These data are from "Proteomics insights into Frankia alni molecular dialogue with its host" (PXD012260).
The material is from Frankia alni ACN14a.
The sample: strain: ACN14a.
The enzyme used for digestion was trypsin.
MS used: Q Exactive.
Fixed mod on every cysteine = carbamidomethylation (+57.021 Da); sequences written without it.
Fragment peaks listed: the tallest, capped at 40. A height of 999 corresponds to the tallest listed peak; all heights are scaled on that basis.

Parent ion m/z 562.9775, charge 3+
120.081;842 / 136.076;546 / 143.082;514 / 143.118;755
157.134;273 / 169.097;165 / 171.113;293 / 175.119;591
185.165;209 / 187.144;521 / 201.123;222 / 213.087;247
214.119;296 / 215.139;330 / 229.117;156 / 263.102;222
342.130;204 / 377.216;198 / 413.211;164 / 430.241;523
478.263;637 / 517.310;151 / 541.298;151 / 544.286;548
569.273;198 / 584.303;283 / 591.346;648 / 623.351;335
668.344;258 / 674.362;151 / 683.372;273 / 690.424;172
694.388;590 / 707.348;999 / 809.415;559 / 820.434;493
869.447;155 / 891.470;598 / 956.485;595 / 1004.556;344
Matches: {"AAAAADLVLAIYNPASR": 0.99}
Modified residues: none; Elemental formula: C75H123N21O23; Theoretical neutral mass: 1685.9101 Da; Explained intensity: 44%; Protein: Cobalamin biosynthesis protein COBIJ (cobI, Q0RNA7); Position in protein: 460-476; Neutral mass: 1685.911 Da
Identified fragments:
Imm-Y	136.076
b2	143.082
PA internal	169.097
y1	175.119
DL-CO internal	201.123
b3	214.119
DL internal	229.117
y4-NH3	413.211
y4	430.241
y5	544.286
b7	584.303
b8	683.372
y6	707.348
y7	820.434
y8	891.470
y9	1004.556
Likely also present: GIFDASLFTR (2+), giving b2 171.113, y5 623.351, y6 694.388, y7 809.415, y8 956.485